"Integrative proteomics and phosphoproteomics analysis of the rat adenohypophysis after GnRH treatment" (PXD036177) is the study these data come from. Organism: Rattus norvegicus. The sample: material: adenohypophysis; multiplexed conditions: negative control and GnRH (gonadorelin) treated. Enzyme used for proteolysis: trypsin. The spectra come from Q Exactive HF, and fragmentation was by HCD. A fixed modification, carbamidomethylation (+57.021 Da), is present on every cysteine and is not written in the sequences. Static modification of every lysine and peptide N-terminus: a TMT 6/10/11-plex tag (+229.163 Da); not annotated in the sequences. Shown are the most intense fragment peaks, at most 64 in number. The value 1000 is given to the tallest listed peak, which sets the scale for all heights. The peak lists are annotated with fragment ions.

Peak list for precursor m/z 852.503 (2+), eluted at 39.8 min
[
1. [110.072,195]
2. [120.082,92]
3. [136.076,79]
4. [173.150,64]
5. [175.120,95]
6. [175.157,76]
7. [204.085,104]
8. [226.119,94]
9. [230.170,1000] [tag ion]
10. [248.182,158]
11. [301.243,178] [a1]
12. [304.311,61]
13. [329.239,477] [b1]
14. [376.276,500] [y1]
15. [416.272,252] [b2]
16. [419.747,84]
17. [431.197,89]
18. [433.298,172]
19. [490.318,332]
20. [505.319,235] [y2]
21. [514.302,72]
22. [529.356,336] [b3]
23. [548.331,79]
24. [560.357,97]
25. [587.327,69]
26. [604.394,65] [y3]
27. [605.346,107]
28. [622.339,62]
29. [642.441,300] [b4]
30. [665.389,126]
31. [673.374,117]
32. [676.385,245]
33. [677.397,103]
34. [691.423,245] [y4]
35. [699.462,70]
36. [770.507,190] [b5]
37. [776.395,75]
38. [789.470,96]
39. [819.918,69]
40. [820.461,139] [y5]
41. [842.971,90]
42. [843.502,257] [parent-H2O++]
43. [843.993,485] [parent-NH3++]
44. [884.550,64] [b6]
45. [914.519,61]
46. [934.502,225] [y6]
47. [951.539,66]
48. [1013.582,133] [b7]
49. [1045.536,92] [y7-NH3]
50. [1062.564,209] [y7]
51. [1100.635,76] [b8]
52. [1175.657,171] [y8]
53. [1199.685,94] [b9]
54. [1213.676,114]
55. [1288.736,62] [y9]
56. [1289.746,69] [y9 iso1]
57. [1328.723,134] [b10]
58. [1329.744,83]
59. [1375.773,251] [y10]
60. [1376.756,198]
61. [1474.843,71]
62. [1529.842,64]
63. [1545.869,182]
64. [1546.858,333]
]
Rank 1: VSLLQNESVEK
Posterior probability: 99%
Runners-up: none found
Mods: only the fixed ones; Intensity explained: 59%; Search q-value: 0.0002; Protein: TNF receptor-associated factor (Traf3, A0A0G2K7X2); Organism: Rattus norvegicus; Order taken from the database: none